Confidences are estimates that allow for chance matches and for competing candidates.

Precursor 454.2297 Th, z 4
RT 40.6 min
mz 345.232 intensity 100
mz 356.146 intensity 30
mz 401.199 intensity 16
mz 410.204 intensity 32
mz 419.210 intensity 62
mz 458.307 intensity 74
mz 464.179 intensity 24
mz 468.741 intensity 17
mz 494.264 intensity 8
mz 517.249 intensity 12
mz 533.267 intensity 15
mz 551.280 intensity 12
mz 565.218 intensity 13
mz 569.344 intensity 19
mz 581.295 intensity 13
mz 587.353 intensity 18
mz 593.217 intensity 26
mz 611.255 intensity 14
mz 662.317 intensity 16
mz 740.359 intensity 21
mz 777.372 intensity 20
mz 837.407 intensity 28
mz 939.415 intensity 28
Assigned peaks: 458.307 y4, 587.353 y5 +E, 740.359 y6 +E[Cation:Al], 837.407 y7 +P, 419.210 y7++, 468.741 y8++ +V, 569.344 y5-H2O, 410.204 y7-H2O++, 517.249 y9-NH3++
What it could be:
1. EVLSTSFNVPEELLGR with an aluminium ion in place of three protons (+23.958 Da); the site is not settled	tentative

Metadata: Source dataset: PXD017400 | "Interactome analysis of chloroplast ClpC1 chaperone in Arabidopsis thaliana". The sample derives from Arabidopsis thaliana. Recorded for this sample: material: rosette leaf, StrepTactin affinity eluate. Enzyme used for proteolysis: trypsin. The measurements were made on Q Exactive.